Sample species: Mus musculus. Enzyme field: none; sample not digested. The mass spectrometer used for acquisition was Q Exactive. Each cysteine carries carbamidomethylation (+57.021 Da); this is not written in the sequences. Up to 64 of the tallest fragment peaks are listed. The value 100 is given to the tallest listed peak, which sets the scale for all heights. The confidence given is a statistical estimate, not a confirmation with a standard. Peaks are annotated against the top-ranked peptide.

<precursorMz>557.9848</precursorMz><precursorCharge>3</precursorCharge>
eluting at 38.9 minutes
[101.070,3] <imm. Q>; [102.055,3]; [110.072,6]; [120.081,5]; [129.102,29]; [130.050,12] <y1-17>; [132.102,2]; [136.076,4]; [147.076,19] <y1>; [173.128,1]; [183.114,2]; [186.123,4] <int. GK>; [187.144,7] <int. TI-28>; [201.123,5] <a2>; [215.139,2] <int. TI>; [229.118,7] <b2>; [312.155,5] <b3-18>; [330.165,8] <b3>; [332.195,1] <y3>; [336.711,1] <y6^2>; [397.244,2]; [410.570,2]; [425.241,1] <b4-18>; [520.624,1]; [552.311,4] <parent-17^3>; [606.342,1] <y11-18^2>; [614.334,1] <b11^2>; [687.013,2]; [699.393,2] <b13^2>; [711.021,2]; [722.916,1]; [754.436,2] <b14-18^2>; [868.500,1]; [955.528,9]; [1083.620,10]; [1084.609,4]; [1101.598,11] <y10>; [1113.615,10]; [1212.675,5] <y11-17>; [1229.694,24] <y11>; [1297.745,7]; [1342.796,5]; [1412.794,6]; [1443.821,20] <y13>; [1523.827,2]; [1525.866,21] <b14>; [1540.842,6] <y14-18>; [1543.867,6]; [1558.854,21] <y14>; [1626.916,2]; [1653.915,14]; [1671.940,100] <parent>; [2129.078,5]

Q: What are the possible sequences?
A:
#1 LDTIKSNLDRALGKQ	99%

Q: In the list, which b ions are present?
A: b2, b3, b11, b13 and b14.

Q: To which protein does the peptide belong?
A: Isocitrate dehydrogenase [NADP], mitochondrial (Idh2, P54071), residues 438 to 452.

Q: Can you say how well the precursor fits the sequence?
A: We calculate m/z 557.9845, so the error is +0.6 ppm.